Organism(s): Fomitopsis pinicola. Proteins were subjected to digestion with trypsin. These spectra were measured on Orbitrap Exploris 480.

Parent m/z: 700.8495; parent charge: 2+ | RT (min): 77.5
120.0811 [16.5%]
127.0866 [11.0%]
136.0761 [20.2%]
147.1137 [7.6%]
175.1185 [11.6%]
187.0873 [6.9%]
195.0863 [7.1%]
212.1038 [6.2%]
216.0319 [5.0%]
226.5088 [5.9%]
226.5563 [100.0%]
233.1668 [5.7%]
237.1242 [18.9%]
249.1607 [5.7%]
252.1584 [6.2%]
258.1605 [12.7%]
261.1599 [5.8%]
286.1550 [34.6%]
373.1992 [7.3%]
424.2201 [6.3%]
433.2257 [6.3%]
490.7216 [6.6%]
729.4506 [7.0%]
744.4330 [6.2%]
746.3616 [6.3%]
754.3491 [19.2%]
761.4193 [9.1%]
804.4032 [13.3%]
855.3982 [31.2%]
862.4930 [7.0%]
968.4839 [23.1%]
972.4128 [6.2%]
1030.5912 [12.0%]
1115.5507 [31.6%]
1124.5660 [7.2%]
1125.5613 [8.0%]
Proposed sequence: VWFITGSSSGFGR (prob. 0.90)
Elemental formula: C65H93N17O18
Calculated mass: 1399.6884 Da
Error: -2.9 ppm
Explained intensity: 37%
Backbone bonds with an ion: 5 of 12
Residues whose order the peaks leave open: V1-W2, G6-G12
Peak labels: 120.0811 [immonium F], 175.1185 [y1], 258.1605 [a2], 286.1550 [b2], 433.2257 [b3], 754.3491 [y8], 855.3982 [y9], 968.4839 [y10], 1115.5507 [y11]